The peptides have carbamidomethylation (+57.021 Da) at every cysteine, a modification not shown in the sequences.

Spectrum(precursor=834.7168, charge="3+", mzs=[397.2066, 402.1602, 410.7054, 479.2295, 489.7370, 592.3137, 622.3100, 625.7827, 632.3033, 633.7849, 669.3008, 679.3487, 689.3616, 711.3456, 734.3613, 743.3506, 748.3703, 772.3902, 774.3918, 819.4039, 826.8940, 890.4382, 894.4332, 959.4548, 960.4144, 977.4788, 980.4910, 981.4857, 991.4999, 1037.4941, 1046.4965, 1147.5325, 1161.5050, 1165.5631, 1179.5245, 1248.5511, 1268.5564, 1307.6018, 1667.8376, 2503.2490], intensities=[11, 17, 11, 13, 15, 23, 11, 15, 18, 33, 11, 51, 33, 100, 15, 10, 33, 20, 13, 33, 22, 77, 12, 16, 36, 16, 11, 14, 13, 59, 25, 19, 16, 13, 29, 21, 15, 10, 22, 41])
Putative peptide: [Delta:H(2)C(2)]-KGGSYTQAASSDSAQGSDVSLTACK - medium, 65%
Neutral mass: 2501.129 Da
Fragment assignments: 890.4382 [b9]; 1037.4941 [y10]; 679.3487 [y6]; 633.7849 [b13^2+]; 819.4039 [b8]; 748.3703 [b7]; 1179.5245 [b12]; 1046.4965 [b11-18]; 592.3137 [y5]; 1248.5511 [b13-18]; 1147.5325 [y11-18]; 402.1602 [int DSAQ]; 959.4548 [b10-18]; 977.4788 [b10]; 1161.5050 [b12-18]; 1165.5631 [y11]; 479.2295 [y4]; 669.3008 [b14^2+]; 980.4910 [y9]

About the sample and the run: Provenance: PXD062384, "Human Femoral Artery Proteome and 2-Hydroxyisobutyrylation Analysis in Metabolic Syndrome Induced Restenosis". Taxonomy: Homo sapiens. The peptides come from proteins digested with trypsin. These spectra were measured on timsTOF Pro. Fragment peaks have been charge-reduced to 1+ wherever their charge could be determined.